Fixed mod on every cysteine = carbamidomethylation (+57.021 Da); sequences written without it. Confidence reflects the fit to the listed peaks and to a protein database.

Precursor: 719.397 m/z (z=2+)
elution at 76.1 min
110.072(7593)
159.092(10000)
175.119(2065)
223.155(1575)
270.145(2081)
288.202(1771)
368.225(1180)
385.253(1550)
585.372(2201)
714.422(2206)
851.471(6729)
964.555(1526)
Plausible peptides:
1) SSIWLHESIPLR	secure, 99%
Formula: C66H104N18O18; Matched intensity: 91%; Measured neutral mass: 1436.779 Da; Order not shown by the fragments: S1-W4, H6-E7, S8-I9
Annotated peaks: 175.119 y1; 288.202 y2; 385.253 y3; 585.372 y5; 851.471 y7; 964.555 y8; 368.225 y3-NH3; 270.145 b3-H2O; 110.072 immonium H; 159.092 immonium W

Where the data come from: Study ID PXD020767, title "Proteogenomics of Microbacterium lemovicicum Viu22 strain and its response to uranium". Species of origin: Microbacterium sp. LEw-1055. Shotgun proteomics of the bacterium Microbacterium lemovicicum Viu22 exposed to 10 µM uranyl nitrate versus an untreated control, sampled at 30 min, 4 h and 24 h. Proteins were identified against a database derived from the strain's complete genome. Sample details: strain: Viu22. Proteins were proteolysed with trypsin. Data acquired on Q Exactive HF.